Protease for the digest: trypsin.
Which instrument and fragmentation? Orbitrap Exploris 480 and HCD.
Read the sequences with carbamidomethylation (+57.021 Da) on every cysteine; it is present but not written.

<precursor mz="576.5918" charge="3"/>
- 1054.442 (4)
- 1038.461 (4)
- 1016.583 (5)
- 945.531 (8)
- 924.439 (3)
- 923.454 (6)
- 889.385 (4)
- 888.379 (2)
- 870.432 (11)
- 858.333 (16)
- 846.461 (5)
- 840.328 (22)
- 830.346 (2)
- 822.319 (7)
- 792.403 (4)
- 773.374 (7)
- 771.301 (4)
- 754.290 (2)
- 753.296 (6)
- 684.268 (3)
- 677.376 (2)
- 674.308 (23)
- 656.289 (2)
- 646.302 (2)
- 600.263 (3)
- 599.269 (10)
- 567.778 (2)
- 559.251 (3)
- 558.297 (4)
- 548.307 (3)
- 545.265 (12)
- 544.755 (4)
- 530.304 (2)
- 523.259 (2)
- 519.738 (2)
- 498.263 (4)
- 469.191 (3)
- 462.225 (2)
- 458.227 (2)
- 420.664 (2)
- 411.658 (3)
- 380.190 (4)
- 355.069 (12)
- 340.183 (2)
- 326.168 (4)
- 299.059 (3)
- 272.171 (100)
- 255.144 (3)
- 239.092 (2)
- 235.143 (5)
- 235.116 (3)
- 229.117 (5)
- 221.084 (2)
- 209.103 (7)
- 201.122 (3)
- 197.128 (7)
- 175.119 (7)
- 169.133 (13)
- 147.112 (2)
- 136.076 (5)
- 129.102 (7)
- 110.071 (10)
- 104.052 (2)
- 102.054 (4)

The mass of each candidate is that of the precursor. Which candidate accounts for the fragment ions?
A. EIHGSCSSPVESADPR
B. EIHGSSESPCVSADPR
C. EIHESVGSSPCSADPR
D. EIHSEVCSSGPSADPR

It's A: EIHGSCSSPVESADPR. b and y ions that find a matching peak: 12 for A, 6 for B, 6 for C and 5 for D.

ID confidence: 99%
Peak assignments:
y1: 175.12
y2: 272.17
y4: 458.23
y5: 545.27
y6: 674.31
y7: 773.37
y8: 870.43
b3: 380.19
b6: 684.27
b7: 771.30
b8: 858.33
b10: 1054.44
y2-NH3: 255.14
y6-H2O: 656.29
b7-H2O: 753.30
b8-H2O: 840.33
b8-H2O²⁺: 420.66
b9-H2O²⁺: 469.19
a1: 102.05
a8: 830.35
internal PV-CO: 169.13
internal PV: 197.13
internal VE-CO: 201.12
internal VE: 229.12
internal PVE: 326.17
immonium H: 110.07